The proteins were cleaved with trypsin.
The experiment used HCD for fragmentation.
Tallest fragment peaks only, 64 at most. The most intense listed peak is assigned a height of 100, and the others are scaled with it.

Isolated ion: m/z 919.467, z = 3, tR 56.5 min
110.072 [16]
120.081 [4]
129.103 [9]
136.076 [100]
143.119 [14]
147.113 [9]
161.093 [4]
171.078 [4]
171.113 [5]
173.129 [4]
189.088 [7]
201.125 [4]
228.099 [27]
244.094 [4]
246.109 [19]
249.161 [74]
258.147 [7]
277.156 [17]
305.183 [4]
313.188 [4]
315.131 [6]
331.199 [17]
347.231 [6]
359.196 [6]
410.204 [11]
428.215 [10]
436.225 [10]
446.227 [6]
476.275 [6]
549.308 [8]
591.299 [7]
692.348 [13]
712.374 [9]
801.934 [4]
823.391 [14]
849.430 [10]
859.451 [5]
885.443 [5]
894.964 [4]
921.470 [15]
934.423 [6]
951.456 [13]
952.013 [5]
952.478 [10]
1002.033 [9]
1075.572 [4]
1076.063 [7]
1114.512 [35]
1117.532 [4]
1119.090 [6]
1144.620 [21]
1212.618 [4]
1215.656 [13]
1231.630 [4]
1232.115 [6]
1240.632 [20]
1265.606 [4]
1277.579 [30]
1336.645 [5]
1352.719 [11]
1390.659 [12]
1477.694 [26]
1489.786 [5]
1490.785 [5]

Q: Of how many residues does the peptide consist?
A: A total of 25 residues.

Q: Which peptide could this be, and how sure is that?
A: YLGGESFTLADLHHAPVVHYLMGTK
Posterior probability: 99%

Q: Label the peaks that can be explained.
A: imm. H = 110.072 | imm. F = 120.081 | y1-H2O = 129.103 | imm. Y = 136.076 | int(LG-CO) = 143.119 | y1 = 147.113 | int(LG) = 171.113 | int(GGE) = 244.094 | a2 = 249.161 | b2 = 277.156 | y3 = 305.183 | y4 = 436.225 | y5 = 549.308 | y6 = 712.374 | y14++ = 801.934 | y7 = 849.430 | y15++ = 859.451 | y16++ = 894.964 | y18++ = 1002.033 | y19++ = 1075.572 | y20++ = 1119.090 | y10 = 1144.620 | y11 = 1215.656 | y23-H2O++ = 1231.630 | y23-NH3++ = 1232.115 | y23++ = 1240.632 | y12 = 1352.719 | y13 = 1489.786 | y13 13C = 1490.785
Apparently also in the isolation window: STGISLYYQMTDESLK, 2+, precursor 918.44. Ions: b2 = 189.088 | b3 = 246.109 | y3 = 347.231 | b4 = 359.196 | b5 = 446.227 | y4 = 476.275 | y5 = 591.299 | y6 = 692.348 | y7 = 823.391 | b8 = 885.443 | y9 = 1114.512 | y10 = 1277.579 | y11 = 1390.659 | y12 = 1477.694